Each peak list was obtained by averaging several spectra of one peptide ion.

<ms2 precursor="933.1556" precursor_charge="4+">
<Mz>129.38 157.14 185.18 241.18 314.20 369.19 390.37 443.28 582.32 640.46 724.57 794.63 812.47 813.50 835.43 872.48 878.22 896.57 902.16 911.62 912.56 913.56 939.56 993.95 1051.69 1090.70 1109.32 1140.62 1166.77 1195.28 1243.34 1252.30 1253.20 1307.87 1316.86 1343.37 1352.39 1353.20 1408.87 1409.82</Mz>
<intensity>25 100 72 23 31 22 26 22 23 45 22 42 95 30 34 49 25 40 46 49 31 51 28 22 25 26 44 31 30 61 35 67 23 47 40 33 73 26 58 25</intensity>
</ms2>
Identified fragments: 390.37 y4; 640.46 y6 +HL; 812.47 y8 +GD; 911.62 y9 +V; 1140.62 y11 +TQ; 993.95 y18++; 1051.69 y19++ +D; 1166.77 y21++ +DD; 1195.28 y22++ +G; 1252.30 y23++ +N[+0.9840]; 835.43 y23+++; 1316.86 y24++ +E; 1352.39 y25++ +A; 902.16 y25+++; 1408.87 y26++ +L; 185.18 b2 +AL; 314.20 b3 +E; 443.28 b4 +E; 913.56 b8; 1090.70 y30-H2O+++; 157.14 a2; 1109.32 y20++ or b20++; 813.50 y8 isotope; 912.56 y9 isotope
Candidate: ALEEQDNILAEN[+0.9840]GDDDDDDKEEDTQVGDHLSGVK - 98%
Chemical formula: C150H233N41O70 | Calculated mass: 3728.5933 Da | Intensity explained: 69% | Bond coverage: 16 of 33

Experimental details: This sample is of Zea mays origin. Note that fragmentation was by HCD. Fragment tolerance: 0.5 m/z.